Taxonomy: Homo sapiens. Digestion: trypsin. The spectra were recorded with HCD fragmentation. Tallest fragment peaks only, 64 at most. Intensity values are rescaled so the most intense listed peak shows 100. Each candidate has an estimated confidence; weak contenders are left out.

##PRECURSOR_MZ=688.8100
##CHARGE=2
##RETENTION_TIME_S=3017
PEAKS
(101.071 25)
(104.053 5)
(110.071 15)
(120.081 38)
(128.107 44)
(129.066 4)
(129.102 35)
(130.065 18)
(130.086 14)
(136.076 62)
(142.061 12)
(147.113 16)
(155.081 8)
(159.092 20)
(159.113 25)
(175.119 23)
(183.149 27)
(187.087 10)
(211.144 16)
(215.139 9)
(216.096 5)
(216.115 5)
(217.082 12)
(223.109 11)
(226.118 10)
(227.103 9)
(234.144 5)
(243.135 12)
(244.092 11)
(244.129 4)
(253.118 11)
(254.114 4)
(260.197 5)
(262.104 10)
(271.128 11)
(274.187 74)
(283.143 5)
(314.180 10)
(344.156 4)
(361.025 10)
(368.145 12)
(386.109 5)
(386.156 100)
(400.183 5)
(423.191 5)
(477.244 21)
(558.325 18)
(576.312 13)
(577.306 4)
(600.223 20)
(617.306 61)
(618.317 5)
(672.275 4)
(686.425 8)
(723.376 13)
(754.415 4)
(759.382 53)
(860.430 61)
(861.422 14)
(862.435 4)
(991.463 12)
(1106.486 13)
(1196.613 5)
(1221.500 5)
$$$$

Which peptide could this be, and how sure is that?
{"[Acetyl]-IDDMTAAPMDVR": 0.90}

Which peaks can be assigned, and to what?
m/z 386.156: b3
m/z 274.187: y2
m/z 860.430: y8
m/z 617.306: y5
m/z 759.382: y7
m/z 128.107: a1
m/z 175.119: y1
m/z 1106.486: y10
m/z 368.145: b3-18
m/z 243.135: a2
m/z 991.463: y9
m/z 253.118: b2-18
m/z 271.128: b2
m/z 226.118: internal TAA-18
m/z 104.053: imm(M)
m/z 244.129: internal TAA

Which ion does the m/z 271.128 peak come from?
The m/z 271.128 peak is b2, meaning the first 2 residues (ID), charge 1+.